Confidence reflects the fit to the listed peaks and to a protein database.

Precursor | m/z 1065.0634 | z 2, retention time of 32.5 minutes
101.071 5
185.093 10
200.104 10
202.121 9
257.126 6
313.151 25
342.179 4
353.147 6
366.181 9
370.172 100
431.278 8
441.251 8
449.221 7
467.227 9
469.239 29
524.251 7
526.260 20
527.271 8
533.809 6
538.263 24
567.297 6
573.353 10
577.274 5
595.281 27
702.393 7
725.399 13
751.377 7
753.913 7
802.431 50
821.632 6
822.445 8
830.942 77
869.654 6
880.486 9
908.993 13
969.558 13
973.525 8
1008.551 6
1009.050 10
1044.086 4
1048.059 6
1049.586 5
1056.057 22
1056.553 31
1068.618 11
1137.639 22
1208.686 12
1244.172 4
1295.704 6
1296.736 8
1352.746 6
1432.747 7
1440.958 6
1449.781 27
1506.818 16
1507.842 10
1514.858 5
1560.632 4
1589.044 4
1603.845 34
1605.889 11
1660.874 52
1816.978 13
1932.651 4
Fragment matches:
431.28: y3
573.35: y5
702.39: y6
969.56: y9
1137.64: y11
1208.69: y12
1295.70: y13
1352.75: y14
1449.78: y15
725.40: y15^2+
1506.82: y16
753.91: y16^2+
1603.85: y17
802.43: y17^2+
1660.87: y18
830.94: y18^2+
880.49: y19^2+
1816.98: y20
908.99: y20^2+
1008.55: y22^2+
185.09: b2
313.15: b3
370.17: b4
469.24: b5
526.26: b6
1049.59: y10-NH3
1432.75: y15-NH3
822.45: y18-NH3^2+
353.15: b4-NH3
342.18: a4
441.25: a5
1056.06: p-H2O^2+
1056.55: p-NH3^2+
200.10: AQ internal
257.13: AQG internal
467.23: PGPGSA internal
101.07: imm Q
1009.05: y22^2+ isotope
Peptide candidates:
- [+42.0106]-AAQGVGPGPGSAAPPGLEAARQK: near certain, 99%
Mods: acetylation on the N-terminus
Elemental formula: C91H149N29O30
Calculated mass: 2128.1025 Da
Mass error: +4.6 ppm
Bonds covered: 16 of 22

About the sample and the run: The biological material was derived from Homo sapiens. The protease here was trypsin. The fragments were produced by HCD.